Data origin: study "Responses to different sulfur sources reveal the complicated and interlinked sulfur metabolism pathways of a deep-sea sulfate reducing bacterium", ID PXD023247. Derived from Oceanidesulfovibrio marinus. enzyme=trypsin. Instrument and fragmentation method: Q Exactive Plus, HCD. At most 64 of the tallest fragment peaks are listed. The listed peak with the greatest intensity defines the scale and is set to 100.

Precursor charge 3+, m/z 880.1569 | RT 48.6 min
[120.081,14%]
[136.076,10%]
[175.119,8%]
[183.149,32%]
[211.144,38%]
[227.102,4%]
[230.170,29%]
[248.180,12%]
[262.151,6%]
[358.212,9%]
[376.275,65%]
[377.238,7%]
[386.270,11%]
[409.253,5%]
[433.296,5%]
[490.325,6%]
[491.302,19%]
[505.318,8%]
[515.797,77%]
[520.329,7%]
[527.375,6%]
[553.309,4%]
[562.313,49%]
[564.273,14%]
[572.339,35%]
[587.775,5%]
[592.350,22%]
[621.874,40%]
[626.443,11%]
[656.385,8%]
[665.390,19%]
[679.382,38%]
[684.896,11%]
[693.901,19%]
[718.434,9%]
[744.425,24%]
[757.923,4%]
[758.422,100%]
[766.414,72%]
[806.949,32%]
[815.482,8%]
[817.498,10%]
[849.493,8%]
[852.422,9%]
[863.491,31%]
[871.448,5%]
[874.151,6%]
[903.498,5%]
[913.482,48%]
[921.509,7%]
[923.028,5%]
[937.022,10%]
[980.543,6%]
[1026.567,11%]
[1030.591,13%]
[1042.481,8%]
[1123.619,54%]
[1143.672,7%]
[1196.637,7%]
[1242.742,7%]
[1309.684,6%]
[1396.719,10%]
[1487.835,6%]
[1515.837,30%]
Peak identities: y1 = 376.275; y2 = 491.302; y3 = 592.350; y4 = 679.382; y5 = 766.414; y6 = 913.482; y7 = 1026.567; y8 = 1123.619; y8++ = 562.313; y10 = 1309.684; y11 = 1396.719; b1 = 386.270; b7 = 1030.591; b7++ = 515.797; b8 = 1143.672; b8++ = 572.339; b9 = 1242.742; b9++ = 621.874; b10++ = 665.390; b11++ = 693.901; b12 = 1515.837; b12++ = 758.422; b13++ = 806.949; b14++ = 863.491; b15++ = 937.022; b16++ = 980.543; y8-H2O++ = 553.309; b10-H2O++ = 656.385; b11-H2O++ = 684.896; a12 = 1487.835; precursor-H2O+++ = 874.151; internal PL-CO = 183.149; internal PL = 211.144; internal EP = 227.102; internal PLF = 358.212; imm(F) = 120.081; imm(Y) = 136.076; whole tag = 230.170
Sequences that fit: {"[TMT6plex]-RPGIYVDIVSGEPLFSSTDK[TMT6plex]": "almost certain"}
Modifications: a TMT 6/10/11-plex tag on the N-terminus and a TMT 6/10/11-plex tag on K20
Calculated monoisotopic mass: 2637.4420 Da
Precursor error: +2.6 ppm
Explained intensity: 83%
Bond coverage: 14 of 19
Protein: Multifunctional fusion protein (msrB, A0ABX6NI73)
Protein positions: 287-306
Order taken from the database: P2-D7